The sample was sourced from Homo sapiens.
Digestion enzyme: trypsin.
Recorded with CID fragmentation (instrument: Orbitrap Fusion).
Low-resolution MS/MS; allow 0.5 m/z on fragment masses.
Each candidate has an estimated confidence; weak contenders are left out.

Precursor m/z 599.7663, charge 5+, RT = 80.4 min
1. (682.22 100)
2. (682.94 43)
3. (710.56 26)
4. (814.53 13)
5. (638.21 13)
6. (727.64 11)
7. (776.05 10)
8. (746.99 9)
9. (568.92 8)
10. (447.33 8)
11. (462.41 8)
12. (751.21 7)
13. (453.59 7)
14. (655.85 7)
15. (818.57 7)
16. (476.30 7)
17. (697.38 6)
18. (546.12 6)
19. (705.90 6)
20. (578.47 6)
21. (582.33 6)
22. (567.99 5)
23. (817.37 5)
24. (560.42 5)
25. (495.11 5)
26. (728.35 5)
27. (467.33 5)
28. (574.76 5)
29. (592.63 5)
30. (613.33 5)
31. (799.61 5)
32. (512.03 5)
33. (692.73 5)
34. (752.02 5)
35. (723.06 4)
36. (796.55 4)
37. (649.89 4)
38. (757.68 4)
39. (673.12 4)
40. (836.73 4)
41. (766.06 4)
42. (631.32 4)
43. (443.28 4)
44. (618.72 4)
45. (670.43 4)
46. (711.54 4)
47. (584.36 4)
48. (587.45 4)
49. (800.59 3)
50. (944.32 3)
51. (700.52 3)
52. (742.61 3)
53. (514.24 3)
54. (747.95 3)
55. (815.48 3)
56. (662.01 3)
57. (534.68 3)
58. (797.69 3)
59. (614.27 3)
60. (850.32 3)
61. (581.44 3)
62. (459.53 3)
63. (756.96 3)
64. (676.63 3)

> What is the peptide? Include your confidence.
(tmt)-VNVGAGSHPNK(tmt)VK(tmt)VYGPGVAK(tmt), probability 99%

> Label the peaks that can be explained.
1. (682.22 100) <y13+++>
2. (682.94 43) <unassigned>
3. (710.56 26) <b6-NH3>
4. (814.53 13) <b7>
5. (638.21 13) <unassigned>
6. (727.64 11) <b6>
7. (776.05 10) <y16+++>
8. (746.99 9) <b15+++>
9. (568.92 8) <unassigned>
10. (447.33 8) <y2>
11. (462.41 8) <unassigned>
12. (751.21 7) <unassigned>
13. (453.59 7) <unassigned>
14. (655.85 7) <unassigned>
15. (818.57 7) <unassigned>
16. (476.30 7) <unassigned>
17. (697.38 6) <unassigned>
18. (546.12 6) <unassigned>
19. (705.90 6) <unassigned>
20. (578.47 6) <unassigned>
21. (582.33 6) <unassigned>
22. (567.99 5) <unassigned>
23. (817.37 5) <unassigned>
24. (560.42 5) <unassigned>
25. (495.11 5) <unassigned>
26. (728.35 5) <unassigned>
27. (467.33 5) <unassigned>
28. (574.76 5) <unassigned>
29. (592.63 5) <unassigned>
30. (613.33 5) <unassigned>
31. (799.61 5) <unassigned>
32. (512.03 5) <unassigned>
33. (692.73 5) <unassigned>
34. (752.02 5) <unassigned>
35. (723.06 4) <unassigned>
36. (796.55 4) <unassigned>
37. (649.89 4) <unassigned>
38. (757.68 4) <unassigned>
39. (673.12 4) <unassigned>
40. (836.73 4) <unassigned>
41. (766.06 4) <unassigned>
42. (631.32 4) <unassigned>
43. (443.28 4) <b2>
44. (618.72 4) <unassigned>
45. (670.43 4) <b5>
46. (711.54 4) <b6-NH3 M+1>
47. (584.36 4) <unassigned>
48. (587.45 4) <unassigned>
49. (800.59 3) <unassigned>
50. (944.32 3) <unassigned>
51. (700.52 3) <y5>
52. (742.61 3) <unassigned>
53. (514.24 3) <unassigned>
54. (747.95 3) <unassigned>
55. (815.48 3) <b7 M+1>
56. (662.01 3) <unassigned>
57. (534.68 3) <unassigned>
58. (797.69 3) <unassigned>
59. (614.27 3) <unassigned>
60. (850.32 3) <unassigned>
61. (581.44 3) <unassigned>
62. (459.53 3) <unassigned>
63. (756.96 3) <unassigned>
64. (676.63 3) <unassigned>

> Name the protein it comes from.
Filamin-A (FLNA, P21333), residues 761 to 781.